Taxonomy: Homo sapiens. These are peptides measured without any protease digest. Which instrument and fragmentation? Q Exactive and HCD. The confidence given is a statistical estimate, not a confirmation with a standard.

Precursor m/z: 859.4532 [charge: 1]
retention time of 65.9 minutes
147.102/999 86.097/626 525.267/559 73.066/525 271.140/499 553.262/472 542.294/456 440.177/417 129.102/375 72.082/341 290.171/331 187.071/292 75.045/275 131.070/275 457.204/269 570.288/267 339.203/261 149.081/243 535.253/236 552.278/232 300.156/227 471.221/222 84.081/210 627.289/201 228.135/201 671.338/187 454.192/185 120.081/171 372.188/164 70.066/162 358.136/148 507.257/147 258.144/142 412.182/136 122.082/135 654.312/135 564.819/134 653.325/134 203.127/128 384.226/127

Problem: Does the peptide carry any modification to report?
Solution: No reportable modification.

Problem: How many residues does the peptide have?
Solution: 9 amino acid residues.

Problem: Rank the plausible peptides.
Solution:
- GEINGVTGL | 99%

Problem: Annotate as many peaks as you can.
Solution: 72.082 [Imm-V]; 86.097 [Imm-L/I]; 187.071 [b2]; 258.144 [int(GVT)]; 271.140 [int(NGV)]; 290.171 [y3]; 300.156 [b3]; 372.188 [int(NGVT)]; 384.226 [int(INGV)]; 454.192 [b5-NH3]; 471.221 [b5]; 542.294 [y6-H2O]; 552.278 [b6-H2O]; 553.262 [b6-NH3]; 570.288 [b6]; 653.325 [b7-H2O]; 654.312 [b7-NH3]; 671.338 [b7]

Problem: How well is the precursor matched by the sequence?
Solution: Error in ppm: +1.4 (calculated m/z 859.4520).

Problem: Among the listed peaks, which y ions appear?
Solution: y3.